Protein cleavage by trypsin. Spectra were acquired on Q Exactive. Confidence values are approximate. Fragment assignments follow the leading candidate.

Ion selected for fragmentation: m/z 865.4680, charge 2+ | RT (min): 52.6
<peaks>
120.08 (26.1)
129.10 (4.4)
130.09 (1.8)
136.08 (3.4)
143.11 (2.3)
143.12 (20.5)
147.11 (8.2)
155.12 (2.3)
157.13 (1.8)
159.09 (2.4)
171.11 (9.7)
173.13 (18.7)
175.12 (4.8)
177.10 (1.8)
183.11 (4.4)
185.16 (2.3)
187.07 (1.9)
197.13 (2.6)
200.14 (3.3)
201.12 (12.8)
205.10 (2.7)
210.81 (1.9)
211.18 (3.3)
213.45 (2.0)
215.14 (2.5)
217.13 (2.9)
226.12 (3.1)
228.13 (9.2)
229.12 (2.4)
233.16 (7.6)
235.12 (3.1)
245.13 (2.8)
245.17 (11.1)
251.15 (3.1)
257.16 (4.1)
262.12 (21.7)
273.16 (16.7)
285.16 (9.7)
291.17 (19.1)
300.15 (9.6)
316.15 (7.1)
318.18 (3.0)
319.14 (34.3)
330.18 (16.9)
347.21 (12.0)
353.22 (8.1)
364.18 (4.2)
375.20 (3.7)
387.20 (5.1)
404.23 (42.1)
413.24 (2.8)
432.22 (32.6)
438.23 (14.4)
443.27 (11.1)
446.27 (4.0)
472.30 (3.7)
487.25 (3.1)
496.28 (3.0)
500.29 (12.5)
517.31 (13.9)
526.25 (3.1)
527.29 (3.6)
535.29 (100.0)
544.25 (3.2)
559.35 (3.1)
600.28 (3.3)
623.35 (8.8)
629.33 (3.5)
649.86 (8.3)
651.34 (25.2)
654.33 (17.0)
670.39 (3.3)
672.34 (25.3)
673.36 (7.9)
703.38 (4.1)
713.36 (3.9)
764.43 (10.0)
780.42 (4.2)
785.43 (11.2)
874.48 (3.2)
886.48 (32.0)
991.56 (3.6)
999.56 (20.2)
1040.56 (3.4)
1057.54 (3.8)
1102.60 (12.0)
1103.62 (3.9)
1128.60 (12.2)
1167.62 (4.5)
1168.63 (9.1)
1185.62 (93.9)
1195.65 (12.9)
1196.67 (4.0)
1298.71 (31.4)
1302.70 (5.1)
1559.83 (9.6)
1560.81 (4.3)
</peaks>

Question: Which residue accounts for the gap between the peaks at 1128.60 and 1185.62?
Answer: The distance between the peaks is 57.02, which fits the residue mass of glycine (G), 57.02.

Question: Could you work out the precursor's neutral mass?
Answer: 1728.921 Da, obtained as 2 × (m/z − 1.00728).

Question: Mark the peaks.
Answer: 147.11 y1; 291.17 y3; 438.23 y4; 535.29 y5; 672.34 y6; 785.43 y7; 886.48 y8; 999.56 y9; 500.29 y9 2+; 1128.60 y10; 1185.62 y11; 1298.71 y12; 649.86 y12 2+; 1559.83 y15; 780.42 y15 2+; 171.11 b2; 228.13 b3; 285.16 b4; 432.22 b5; 1195.65 b12; 129.10 y1-H2O; 130.09 y1-NH3; 273.16 y3-H2O; 654.33 y6-H2O; 1167.62 y11-H2O; 527.29 b6-H2O; 713.36 b8-H2O; 143.12 a2; 200.14 a3; 257.16 a4; 404.23 a5; 177.10 GF-CO internal; 187.07 GE internal; 197.13 LT-H2O internal; 205.10 GF internal; 215.14 LT internal; 217.13 PF-CO internal; 235.12 HP internal; 245.13 PF internal; 251.15 LH internal; 262.12 GGF internal; 300.15 IGE internal; 318.18 GFI internal; 375.20 IGGF internal; 413.24 IGEL internal; 120.08 immonium F

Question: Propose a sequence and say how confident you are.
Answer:
#1 GIGGFIGELTLHPFGSK - 99%

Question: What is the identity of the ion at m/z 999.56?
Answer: What appears at m/z 999.56 is y9, namely the last 9 residues (LTLHPFGSK), charge 1+.

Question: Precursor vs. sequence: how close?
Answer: The error is +0.9 ppm, given a calculated m/z of 865.4672.

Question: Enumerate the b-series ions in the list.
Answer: b2, b3, b4, b5 and b12.

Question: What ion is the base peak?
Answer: The peak at m/z 535.29 is y5: the last 5 residues (PFGSK), charge 1+.